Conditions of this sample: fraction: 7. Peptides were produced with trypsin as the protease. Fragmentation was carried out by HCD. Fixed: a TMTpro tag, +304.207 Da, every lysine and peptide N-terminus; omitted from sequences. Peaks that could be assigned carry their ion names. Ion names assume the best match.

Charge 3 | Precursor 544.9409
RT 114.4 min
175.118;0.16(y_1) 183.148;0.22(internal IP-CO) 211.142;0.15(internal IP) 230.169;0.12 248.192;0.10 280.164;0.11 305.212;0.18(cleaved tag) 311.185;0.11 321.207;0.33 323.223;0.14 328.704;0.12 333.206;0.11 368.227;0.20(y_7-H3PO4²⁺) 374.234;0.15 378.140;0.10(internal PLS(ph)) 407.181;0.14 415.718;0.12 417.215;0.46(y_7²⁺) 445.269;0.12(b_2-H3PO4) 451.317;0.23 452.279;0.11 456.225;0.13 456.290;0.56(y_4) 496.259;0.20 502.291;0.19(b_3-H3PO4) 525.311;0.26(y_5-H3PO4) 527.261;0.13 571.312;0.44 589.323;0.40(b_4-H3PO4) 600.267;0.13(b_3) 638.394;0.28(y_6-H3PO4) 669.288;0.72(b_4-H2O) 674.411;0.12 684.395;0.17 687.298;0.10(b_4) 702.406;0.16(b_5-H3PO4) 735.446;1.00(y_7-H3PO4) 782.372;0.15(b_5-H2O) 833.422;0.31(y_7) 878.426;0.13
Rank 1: S(ph)AGSIPLS(ph)PLAR
Certainty: 98%
Mods: phosphorylation on S1 and phosphorylation on S8 | Elemental formula: C59[13C]7H116N16[15N]2O25P2 | Theoretical neutral mass: 1631.8010 Da | Mass error: -0.1 ppm | Explained intensity: 65% | Bond coverage: 5 of 11 | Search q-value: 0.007 | Residues the ladder does not order: S1-G3, P6-S8, P9-A11